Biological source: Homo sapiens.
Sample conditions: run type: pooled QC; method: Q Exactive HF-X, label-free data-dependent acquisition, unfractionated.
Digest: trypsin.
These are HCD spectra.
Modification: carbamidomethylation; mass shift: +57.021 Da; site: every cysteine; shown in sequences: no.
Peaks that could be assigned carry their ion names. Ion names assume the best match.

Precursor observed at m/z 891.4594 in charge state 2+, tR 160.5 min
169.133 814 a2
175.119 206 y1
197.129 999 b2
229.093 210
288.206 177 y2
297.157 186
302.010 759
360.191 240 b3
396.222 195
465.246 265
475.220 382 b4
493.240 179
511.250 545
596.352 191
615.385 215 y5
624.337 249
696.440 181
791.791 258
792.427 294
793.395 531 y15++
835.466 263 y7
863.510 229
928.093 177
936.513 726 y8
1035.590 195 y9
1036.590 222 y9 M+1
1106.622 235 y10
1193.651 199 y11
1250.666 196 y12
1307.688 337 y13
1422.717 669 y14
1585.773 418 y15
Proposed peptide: PVYDGGSAVTGYVVEIR, probability 99%
Chemical formula: C80H124N20O26 | Calculated mass: 1780.8996 Da | Protein: Titin (TTN, Q8WZ42) | Protein positions: 28117-28133 | Species: Homo sapiens | Observed mass: 1780.904 Da | Stretches of unproven order: P1-V2, G11-Y12, V13-E15